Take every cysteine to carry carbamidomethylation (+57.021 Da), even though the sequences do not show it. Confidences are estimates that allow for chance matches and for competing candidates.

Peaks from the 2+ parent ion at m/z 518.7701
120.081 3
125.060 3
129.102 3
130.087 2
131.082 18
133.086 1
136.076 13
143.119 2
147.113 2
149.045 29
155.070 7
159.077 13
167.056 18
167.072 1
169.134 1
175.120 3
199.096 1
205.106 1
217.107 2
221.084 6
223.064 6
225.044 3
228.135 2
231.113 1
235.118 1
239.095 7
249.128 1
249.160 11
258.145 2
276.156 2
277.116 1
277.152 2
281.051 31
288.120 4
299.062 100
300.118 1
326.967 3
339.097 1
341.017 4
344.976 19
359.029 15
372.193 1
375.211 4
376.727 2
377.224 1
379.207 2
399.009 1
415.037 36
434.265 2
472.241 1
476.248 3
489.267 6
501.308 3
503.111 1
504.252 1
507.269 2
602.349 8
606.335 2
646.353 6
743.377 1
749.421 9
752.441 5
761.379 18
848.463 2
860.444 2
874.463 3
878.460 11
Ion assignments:
- F immonium, 120.081
- y1-18, 129.102
- y1-17, 130.087
- a2, 131.082
- y1, 147.113
- b2, 159.077
- y2-18, 258.145
- y2, 276.156
- b3, 288.120
- y6^2, 375.211
- y4-17, 472.241
- y4, 489.267
- y5, 602.349
- b7-18, 743.377
- y6, 749.421
- b7, 761.379
- y7-18, 860.444
- y7, 878.460
Proposed peptides:
#1 SAEFLNVEK (99%)
Modified residues: none; Formula: C46H73N11O16; Precursor mass error: +1.9 ppm; Backbone bonds with an ion: 6 of 8; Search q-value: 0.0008; Measured neutral mass: 1035.526 Da; Order taken from the database: S1-A2, N6-V7

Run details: Digestion was done with trypsin. MS2 spectra: HCD, acquired on LTQ Orbitrap Elite.